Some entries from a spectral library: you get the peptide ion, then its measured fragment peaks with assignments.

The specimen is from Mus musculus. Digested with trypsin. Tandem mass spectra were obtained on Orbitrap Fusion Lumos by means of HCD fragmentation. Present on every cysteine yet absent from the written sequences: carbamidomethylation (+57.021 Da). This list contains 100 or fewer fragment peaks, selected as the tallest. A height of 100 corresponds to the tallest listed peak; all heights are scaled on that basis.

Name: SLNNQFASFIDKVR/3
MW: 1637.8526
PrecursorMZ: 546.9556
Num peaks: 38
141.770 8
147.112 9
149.679 13
149.688 16
149.699 18
149.708 14
151.223 8
154.555 10
172.591 10
173.127 100 a2
173.833 10
175.118 22 y1
184.907 10
229.092 10 int(NN)
243.108 10 int(NQ)
274.185 12 y2
389.233 12 y6 2+
390.173 13 int(NQF)
402.281 18 y3
432.749 13 y7 2+
468.268 23 y8 2+
517.305 31 y4
541.800 12 y9 2+
542.302 12 y9 2+ M+1
557.264 12 b5
597.320 12 y10-NH3 2+
630.388 13 y5
719.865 14 y12 2+
738.450 13
777.459 26 y6
843.098 10
846.474 10 y7-H2O
864.485 42 y7
935.525 60 y8
999.918 10
1047.058 11
1082.594 32 y9
1174.488 13
Conf.: secure, 99%

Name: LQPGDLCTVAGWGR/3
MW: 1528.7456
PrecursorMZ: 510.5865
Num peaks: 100
129.101 34
130.085 19
131.117 7
136.075 54
143.117 15
147.112 27
157.096 21
157.132 13
159.090 17 imm(W)
171.112 6
173.127 11
175.118 19 y1
183.148 53
185.091 15
185.127 7
185.164 14
187.143 32
191.116 12
193.096 10
195.075 7
197.127 11
199.179 16
200.138 7
201.122 9
204.133 14
211.143 27
215.137 32
218.148 17
219.111 14
225.122 11 b2-NH3
226.117 18
227.174 7
233.163 56
242.148 37 b2
243.132 11
249.158 11
261.158 36
268.164 7
270.107 41
274.186 7
280.164 16
284.195 7
285.154 7
298.174 14
310.211 13
312.190 7
313.707 11
314.208 12
324.226 7
333.190 9
349.148 9
355.195 15
360.222 12
374.242 10
381.211 21
383.190 17
399.233 13
418.218 7 y3
452.248 12
457.278 20
470.270 23
475.239 57 y4
475.288 11
500.281 17
523.285 20
543.219 8
546.275 100 y5
549.823 9
550.325 10
553.273 13
557.315 8
565.276 8
566.290 30
574.367 8
590.333 7
597.848 8
598.349 33
598.850 51
621.312 16
626.256 13
644.806 8 y12 2+
645.343 24 y6
666.356 8
695.333 25
712.391 7
746.391 29 y7
791.430 7
794.451 14
796.379 9
797.399 20
834.453 7
835.391 9
853.398 15
876.489 6
906.419 16 y8
922.421 33
940.431 16
963.523 7
1035.504 8
1191.554 9 y11
Conf.: secure, 99%